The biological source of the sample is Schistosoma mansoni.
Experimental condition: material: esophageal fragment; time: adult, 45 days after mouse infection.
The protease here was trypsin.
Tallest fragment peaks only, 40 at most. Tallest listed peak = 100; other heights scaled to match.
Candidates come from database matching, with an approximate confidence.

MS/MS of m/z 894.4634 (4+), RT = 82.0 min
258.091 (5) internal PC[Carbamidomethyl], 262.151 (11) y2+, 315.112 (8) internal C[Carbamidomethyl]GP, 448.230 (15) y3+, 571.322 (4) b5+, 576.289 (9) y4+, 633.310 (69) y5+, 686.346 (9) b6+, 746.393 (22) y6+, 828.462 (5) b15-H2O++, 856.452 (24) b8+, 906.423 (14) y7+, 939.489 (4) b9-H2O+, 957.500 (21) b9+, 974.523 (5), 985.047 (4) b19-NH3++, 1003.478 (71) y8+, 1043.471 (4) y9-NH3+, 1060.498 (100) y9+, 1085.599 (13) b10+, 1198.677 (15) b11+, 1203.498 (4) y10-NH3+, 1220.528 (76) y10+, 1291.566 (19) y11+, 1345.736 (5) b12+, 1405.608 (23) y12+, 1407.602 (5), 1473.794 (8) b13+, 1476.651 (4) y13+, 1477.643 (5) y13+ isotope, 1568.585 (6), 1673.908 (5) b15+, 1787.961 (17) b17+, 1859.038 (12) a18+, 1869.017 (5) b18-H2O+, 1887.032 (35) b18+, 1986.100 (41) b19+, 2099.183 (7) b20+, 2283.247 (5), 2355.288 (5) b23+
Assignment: ATIERDGITKIFQSIGGVVLANAC[Carbamidomethyl]GPC[Carbamidomethyl]IGQWSR
Match probability: 99%
Error: +1.7 ppm
Matched intensity: 97%
Cleavages seen: 24 of 32
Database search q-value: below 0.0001
Protein match: Aconitate hydratase, mitochondrial (A0A3Q0KGR3)
Protein positions: 419-451
Organism: Schistosoma mansoni
Observed mass: 3573.824 Da